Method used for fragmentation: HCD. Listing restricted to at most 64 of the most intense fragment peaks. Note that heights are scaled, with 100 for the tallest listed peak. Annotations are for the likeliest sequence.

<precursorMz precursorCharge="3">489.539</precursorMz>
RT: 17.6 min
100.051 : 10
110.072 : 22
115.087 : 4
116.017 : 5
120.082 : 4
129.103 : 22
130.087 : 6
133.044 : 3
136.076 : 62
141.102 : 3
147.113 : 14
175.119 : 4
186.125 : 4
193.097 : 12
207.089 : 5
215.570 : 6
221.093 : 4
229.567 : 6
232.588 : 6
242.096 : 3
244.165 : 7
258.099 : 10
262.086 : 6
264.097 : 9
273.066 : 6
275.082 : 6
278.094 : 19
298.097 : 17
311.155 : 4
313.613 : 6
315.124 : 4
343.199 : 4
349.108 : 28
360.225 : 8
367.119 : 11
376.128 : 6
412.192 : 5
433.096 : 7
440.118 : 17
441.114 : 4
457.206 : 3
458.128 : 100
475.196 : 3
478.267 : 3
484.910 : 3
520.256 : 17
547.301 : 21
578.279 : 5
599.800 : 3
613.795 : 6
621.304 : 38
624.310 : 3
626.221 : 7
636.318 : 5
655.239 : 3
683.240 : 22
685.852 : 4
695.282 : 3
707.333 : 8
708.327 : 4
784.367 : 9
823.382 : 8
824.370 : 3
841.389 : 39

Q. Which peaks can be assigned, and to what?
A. y1 147.11, y3 360.23, y4 520.26, y5 621.30, y5^2+ 311.16, y6 784.37, y7 841.39, b2 298.10, b3 458.13, b3^2+ 229.57, b4^2+ 278.09, b5 626.22, b5^2+ 313.61, b6 683.24, y1-H2O 129.10, y1-NH3 130.09, y3-NH3 343.20, y7-H2O 823.38, y7-H2O^2+ 412.19, b3-H2O 440.12, GY-CO internal 193.10, GY internal 221.09, TC[Carbamidomethyl] internal 262.09, C[Carbamidomethyl]N internal 275.08, TC[Carbamidomethyl]N internal 376.13, TC[Carbamidomethyl]NV internal 475.20, Imm-H 110.07, Imm-C(cam) 133.04, Imm-Y 136.08

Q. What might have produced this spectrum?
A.
1. HC[Carbamidomethyl]C[Carbamidomethyl]PAGYTC[Carbamidomethyl]NVK 99%